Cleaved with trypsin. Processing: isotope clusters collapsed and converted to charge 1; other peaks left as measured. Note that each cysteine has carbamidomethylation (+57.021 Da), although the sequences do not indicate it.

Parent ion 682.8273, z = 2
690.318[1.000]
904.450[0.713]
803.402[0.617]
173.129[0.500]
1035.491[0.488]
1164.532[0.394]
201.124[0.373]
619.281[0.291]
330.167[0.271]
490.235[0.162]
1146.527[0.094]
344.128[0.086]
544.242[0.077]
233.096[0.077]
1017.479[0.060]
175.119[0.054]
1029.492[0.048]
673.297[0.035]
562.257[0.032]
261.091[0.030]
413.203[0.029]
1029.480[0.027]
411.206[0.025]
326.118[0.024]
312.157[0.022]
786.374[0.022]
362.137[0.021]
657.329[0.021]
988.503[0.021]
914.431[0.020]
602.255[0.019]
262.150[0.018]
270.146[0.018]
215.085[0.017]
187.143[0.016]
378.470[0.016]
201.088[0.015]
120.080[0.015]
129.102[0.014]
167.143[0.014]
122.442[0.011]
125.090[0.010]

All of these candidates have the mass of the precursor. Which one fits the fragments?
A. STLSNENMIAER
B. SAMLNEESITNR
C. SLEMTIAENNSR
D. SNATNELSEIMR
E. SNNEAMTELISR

SLEMTIAENNSR, option C.

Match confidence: 99%
Explained peaks: 175.119 = y1, 262.150 = y2, 490.235 = y4, 619.281 = y5, 690.318 = y6, 803.402 = y7, 904.450 = y8, 1035.491 = y9, 1164.532 = y10, 201.124 = b2, 330.167 = b3, 562.257 = b5, 602.255 = y5-NH3, 673.297 = y6-NH3, 786.374 = y7-NH3, 1017.479 = y9-H2O, 1146.527 = y10-H2O, 312.157 = b3-H2O, 544.242 = b5-H2O, 657.329 = b6-H2O, 173.129 = a2, 201.088 = internal-AE, 215.085 = internal-MT-H2O, 233.096 = internal-MT, 261.091 = internal-EM, 344.128 = internal-EMT-H2O, 362.137 = internal-EMT